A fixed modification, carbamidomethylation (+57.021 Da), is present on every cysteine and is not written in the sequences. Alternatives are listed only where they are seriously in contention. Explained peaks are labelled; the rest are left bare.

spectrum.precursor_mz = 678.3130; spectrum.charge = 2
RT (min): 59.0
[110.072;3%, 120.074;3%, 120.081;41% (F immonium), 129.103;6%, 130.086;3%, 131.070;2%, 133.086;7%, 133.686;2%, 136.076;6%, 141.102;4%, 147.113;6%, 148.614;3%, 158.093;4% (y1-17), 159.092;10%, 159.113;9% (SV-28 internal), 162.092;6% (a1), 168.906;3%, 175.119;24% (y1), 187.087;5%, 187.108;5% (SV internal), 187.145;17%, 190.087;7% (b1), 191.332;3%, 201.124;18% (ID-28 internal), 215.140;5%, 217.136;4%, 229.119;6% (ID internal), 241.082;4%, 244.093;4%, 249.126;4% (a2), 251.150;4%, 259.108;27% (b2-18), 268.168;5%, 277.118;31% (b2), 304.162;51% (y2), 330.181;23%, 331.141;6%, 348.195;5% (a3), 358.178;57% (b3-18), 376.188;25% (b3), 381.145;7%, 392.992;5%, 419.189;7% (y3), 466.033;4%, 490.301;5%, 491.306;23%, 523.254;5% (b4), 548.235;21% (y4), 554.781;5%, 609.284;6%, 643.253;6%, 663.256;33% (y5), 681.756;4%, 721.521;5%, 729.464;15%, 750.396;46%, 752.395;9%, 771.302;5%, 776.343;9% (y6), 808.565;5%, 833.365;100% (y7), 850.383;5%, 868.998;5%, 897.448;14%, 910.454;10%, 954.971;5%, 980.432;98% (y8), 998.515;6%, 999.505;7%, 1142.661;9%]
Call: (+42.01)-FSVFGIDEDER
Certainty: almost certain, 99%
Formula: C60H86N14O22 | Error: +5.4 ppm | Intensity explained: 63% | Precursor neutral mass: 1354.611 Da

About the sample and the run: The sample was sourced from Homo sapiens. The proteins underwent trypsin digestion. The technique used to fragment the peptides was HCD.